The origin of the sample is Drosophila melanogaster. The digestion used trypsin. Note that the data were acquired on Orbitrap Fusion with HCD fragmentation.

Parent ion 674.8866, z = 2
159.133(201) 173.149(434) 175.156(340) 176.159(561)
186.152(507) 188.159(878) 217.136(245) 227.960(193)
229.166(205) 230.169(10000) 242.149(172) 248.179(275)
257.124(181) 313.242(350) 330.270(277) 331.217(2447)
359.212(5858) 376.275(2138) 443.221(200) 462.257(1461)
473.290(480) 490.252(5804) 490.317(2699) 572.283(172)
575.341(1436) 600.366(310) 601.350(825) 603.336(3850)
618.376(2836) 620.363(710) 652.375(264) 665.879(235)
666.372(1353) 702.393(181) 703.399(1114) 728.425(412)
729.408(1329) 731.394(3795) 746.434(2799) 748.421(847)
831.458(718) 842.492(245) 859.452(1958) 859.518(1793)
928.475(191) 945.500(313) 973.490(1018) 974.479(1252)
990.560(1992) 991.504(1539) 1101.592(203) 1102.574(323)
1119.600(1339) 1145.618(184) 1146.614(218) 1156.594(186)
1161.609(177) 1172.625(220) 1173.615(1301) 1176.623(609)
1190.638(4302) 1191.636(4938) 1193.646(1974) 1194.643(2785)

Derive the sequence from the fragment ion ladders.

The neutral mass of the precursor (m/z 674.8866, 2+) is 1347.759 Da.

Take water plus a proton (19.018) as the start and read the y series from the C-terminus:
y1 376.275: +357.257 = K(+229.16)
y2 490.317: +114.042 = N
y3 618.376: +128.059 = Q
y4 746.434: +128.058 = Q
y5 859.518: +113.084 = L/I
y6 990.560: +131.042 = M
Step from the final y ion to the whole peptide (MH+): 358.21 = E with the terminal +229.16

b ions: N-terminus first, starting mass one proton (1.007):
b1 359.212: +358.205 = E with the terminal +229.16
b2 490.252: +131.040 = M
b3 603.336: +113.084 = L/I
b4 731.394: +128.058 = Q
b5 859.452: +128.058 = Q
b6 973.490: +114.038 = N
MH+ less water exceeds the last b ion by 357.27, corresponding to K(+229.16)

The peptide comes out as (tmt)-EMLQQNK(tmt), calculated mass 1347.759 Da. Caveat: nothing in these steps tells L from I.

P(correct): 0.99
Fragment ions: 230.169 (cleaved tag); 359.212 (b1); 490.252 (b2); 603.336 (b3); 731.394 (b4); 618.376 (y3); 746.434 (y4); 490.317 (y2); 331.217 (a1); 376.275 (y1); 990.560 (y6); 859.452 (b5); 859.518 (y5); 462.257 (a2); 575.341 (a3); 666.372 (prec-NH3(2+)); 729.408 (y4-NH3); 703.399 (a4); 973.490 (b6); 601.350 (y3-NH3); 831.458 (a5); 473.290 (y2-NH3); 728.425 (y4-H2O); 945.500 (a6); 600.366 (y3-H2O); 842.492 (y5-NH3); 665.879 (prec-H2O(2+)); 257.124 (internal-QQ); 242.149 (internal-LQ)